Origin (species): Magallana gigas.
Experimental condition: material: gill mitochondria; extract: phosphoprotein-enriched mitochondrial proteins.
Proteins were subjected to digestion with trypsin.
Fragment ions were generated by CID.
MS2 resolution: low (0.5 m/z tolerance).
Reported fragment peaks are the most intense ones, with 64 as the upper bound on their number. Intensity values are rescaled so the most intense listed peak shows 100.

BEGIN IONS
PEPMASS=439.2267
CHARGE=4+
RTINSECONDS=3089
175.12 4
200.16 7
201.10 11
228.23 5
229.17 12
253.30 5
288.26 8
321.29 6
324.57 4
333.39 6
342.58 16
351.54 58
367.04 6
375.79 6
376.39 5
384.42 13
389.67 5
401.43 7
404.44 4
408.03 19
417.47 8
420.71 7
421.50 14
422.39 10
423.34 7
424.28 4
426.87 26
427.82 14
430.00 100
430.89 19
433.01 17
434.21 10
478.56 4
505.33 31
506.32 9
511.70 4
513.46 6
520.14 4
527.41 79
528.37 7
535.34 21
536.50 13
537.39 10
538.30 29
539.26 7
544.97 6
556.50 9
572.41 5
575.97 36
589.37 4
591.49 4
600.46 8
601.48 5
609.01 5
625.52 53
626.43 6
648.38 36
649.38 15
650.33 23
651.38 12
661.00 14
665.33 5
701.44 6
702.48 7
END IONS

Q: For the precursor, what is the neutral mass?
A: 1752.878 Da, which is the difference m/z − 1.00728 multiplied by 4.

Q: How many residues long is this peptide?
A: 15 amino acid residues.

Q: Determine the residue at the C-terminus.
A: Lysine [K].

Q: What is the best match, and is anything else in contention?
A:
1) YGAHNYHPLPVAIC(pam)K | 0.85

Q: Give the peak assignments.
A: 321.29 = y2, 351.54 = y6 2+, 384.42 = b10 3+, 408.03 = y7 2+, 417.47 = b11 3+, 505.33 = y4, 506.32 = y4 M+1, 527.41 = b9 2+, 575.97 = b10 2+, 625.52 = b11 2+, 661.00 = b12 2+, 701.44 = y6

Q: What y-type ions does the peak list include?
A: y2, y4, y6 and y7.

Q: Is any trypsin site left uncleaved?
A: Zero.